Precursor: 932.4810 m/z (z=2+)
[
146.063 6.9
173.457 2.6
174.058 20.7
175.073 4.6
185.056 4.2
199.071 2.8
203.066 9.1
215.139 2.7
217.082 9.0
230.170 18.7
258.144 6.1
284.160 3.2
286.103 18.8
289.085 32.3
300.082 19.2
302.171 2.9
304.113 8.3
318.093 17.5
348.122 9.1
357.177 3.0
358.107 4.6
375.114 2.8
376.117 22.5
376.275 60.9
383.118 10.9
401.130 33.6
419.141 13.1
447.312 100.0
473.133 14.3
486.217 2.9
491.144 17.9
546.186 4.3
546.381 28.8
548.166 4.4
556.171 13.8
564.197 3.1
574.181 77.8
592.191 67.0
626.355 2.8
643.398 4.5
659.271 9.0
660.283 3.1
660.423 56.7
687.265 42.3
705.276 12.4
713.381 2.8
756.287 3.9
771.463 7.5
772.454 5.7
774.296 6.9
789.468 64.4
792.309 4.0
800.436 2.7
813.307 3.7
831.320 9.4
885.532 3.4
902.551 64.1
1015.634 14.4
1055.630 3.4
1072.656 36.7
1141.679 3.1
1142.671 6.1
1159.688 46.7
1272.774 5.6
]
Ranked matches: {"(ac)-MDSDTLSGLLENVAK(tmt)": 0.99}
Modifications: acetylation on the N-terminus and a TMT 6/10/11-plex tag on K15; Elemental formula: C76[13C]4H135N18[15N]O29S; Explained intensity: 89%; Observed mass: 1862.947 Da; Order not shown by the fragments: none
Annotated peaks: 376.275 y1+; 447.312 y2+; 546.381 y3+; 660.423 y4+; 789.468 y5+; 902.551 y6+; 1015.634 y7+; 1072.656 y8+; 1159.688 y9+; 1272.774 y10+; 174.058 b1+; 289.085 b2+; 376.117 b3+; 491.144 b4+; 592.191 b5+; 705.276 b6+; 792.309 b7+; 643.398 y4-NH3+; 1055.630 y8-NH3+; 1141.679 y9-H2O+; 1142.671 y9-NH3+; 358.107 b3-H2O+; 473.133 b4-H2O+; 574.181 b5-H2O+; 687.265 b6-H2O+; 774.296 b7-H2O+; 831.320 b8-H2O+; 146.063 a1+; 348.122 a3+; 564.197 a5+; 175.073 int(DS-CO); 185.056 int(DS-H2O); 199.071 int(DT-H2O); 203.066 int(DS); 215.139 int(TL); 217.082 int(DT); 258.144 int(LSG); 284.160 int(TLS-H2O); 286.103 int(SDT-H2O); 300.082 int(DSD-H2O); 302.171 int(TLS); 304.113 int(SDT); 318.093 int(DSD); 357.177 int(LEN); 419.141 int(DSDT); 230.170 tag ion

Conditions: The analysed material came from Arabidopsis thaliana. The sample: material: seedling. The proteins were cleaved with trypsin. The mass spectrometer used was Q Exactive, with HCD as the fragmentation method.